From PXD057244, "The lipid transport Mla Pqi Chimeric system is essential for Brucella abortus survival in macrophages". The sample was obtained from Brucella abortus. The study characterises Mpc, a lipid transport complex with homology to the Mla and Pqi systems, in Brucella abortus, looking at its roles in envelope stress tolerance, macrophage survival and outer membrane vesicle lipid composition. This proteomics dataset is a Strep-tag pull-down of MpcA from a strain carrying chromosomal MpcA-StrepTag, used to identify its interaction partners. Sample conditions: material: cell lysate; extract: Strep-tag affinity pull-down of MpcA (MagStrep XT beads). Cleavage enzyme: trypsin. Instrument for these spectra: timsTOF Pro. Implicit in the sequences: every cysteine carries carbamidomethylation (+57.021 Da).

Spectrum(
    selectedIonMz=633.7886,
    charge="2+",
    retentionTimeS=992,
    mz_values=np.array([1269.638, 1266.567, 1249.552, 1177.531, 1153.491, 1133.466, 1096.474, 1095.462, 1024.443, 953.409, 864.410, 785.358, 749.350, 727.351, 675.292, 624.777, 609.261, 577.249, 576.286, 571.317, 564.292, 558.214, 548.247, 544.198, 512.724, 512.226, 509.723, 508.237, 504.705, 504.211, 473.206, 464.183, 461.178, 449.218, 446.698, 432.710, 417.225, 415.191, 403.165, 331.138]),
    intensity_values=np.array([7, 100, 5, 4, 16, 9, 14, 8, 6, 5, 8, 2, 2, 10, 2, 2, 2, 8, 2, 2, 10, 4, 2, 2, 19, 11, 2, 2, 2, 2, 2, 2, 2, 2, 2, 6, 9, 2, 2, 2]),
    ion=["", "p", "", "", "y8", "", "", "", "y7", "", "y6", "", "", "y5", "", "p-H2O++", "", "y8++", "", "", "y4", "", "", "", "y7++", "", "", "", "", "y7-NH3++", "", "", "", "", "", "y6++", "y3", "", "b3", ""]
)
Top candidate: IECHYFQNR
ID confidence: 99%
PTMs: only the fixed ones | Molecular formula: C55H79N17O16S | Theoretical neutral mass: 1265.5611 Da | Cleavages seen: 6 of 8 | Organism: Brucella abortus | Precursor neutral mass: 1265.563 Da | Residues the ladder does not order: Q7-R9